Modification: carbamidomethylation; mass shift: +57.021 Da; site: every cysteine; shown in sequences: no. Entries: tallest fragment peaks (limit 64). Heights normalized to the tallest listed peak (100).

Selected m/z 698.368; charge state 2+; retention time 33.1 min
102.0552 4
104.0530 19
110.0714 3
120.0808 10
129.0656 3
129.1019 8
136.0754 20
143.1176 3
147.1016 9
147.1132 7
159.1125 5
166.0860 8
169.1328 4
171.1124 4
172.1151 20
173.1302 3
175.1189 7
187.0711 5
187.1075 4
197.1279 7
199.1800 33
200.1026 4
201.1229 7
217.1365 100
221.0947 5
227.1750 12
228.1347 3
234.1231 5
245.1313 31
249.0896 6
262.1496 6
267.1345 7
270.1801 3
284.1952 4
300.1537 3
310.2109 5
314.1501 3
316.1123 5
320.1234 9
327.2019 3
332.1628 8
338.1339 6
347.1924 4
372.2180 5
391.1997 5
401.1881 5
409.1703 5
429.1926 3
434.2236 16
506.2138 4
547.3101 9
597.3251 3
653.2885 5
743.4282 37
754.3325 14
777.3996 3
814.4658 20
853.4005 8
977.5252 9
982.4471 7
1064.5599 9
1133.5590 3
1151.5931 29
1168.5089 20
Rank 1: MLSSYAPVISAEK, 0.90
PTMs: none | Calculated monoisotopic mass: 1394.7116 Da | Intensity explained: 61% | Bonds covered: 9 of 12 | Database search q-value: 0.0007
Peak identities: 102.0552 is imm E, 104.0530 is imm M, 129.1019 is y1-H2O+, 136.0754 is imm Y, 147.1132 is y1+, 169.1328 is int(PV-CO), 197.1279 is int(PV), 201.1229 is int(LS), 217.1365 is a2+, 245.1313 is b2+, 310.2109 is int(PVI), 314.1501 is b3-H2O+, 320.1234 is int(SSY-H2O), 332.1628 is b3+, 338.1339 is int(SSY), 347.1924 is y3+, 372.2180 is y7++, 401.1881 is b4-H2O+, 409.1703 is int(SSYA), 434.2236 is y4+, 547.3101 is y5+, 597.3251 is int(PVISAE), 653.2885 is b6+, 743.4282 is y7+, 814.4658 is y8+, 977.5252 is y9+, 1064.5599 is y10+, 1151.5931 is y11+

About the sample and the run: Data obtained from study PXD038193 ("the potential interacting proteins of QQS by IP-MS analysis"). Sample: Arabidopsis thaliana. The sample: material: anthers; time: flower stage 12-15; genotype: QQS overexpression (35S:QQS-Flag); extract: anti-FLAG immunoprecipitation. Proteolysis: trypsin. Mass spectrometer: LTQ. Fragmentation method: HCD.